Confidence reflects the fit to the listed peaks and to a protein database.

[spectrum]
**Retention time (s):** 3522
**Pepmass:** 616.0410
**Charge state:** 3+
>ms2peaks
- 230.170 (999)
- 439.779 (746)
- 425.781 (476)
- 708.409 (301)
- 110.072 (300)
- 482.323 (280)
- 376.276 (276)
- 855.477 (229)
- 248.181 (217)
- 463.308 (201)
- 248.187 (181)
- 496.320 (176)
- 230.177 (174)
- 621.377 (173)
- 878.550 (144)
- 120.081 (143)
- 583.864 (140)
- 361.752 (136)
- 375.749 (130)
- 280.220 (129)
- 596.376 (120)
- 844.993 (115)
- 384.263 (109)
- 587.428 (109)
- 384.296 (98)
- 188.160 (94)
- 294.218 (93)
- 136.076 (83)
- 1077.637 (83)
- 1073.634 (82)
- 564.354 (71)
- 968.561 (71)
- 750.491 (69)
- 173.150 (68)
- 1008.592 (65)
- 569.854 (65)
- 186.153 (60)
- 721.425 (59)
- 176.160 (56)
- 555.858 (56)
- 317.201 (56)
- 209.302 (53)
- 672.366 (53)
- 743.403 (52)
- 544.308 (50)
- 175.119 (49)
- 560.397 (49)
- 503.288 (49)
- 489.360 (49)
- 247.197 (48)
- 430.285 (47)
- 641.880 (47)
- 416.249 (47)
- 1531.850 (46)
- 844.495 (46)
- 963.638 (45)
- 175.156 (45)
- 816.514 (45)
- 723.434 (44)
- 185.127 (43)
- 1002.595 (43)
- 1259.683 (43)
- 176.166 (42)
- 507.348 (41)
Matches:
* [TMT6plex]-K[TMT6plex]YQIFSGTSK[TMT6plex], probability 0.99
Formula: C77[13C]12H143N16[15N]3O22 | Theoretical neutral mass: 1845.0969 Da | Intensity explained: 50% | Backbone bonds with an ion: 9 of 9 | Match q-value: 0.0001 | Protein: N-myc-interactor (NMI, Q13287) | Protein positions: 245-254 | Measured neutral mass: 1845.101 Da
Interpreted peaks:
376.276 → y(1)
463.308 → y(2)
564.354 → y(3)
621.377 → y(4)
708.409 → y(5)
855.477 → y(6)
968.561 → y(7)
1259.683 → y(9)
587.428 → b(1)
294.218 → b(1)^2+
750.491 → b(2)
375.749 → b(2)^2+
878.550 → b(3)
439.779 → b(3)^2+
496.320 → b(4)^2+
569.854 → b(5)^2+
641.880 → b(7)^2+
120.081 → imm(F)
136.076 → imm(Y)
230.170 → intact tag

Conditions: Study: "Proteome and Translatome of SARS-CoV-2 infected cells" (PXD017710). In terms of species, the sample is from Homo sapiens. Conditions of this sample: run type: fraction series; material: cells; fraction: 8. The peptides come from proteins digested with trypsin. Peptides were fragmented with HCD and the spectra were recorded on Q Exactive HF.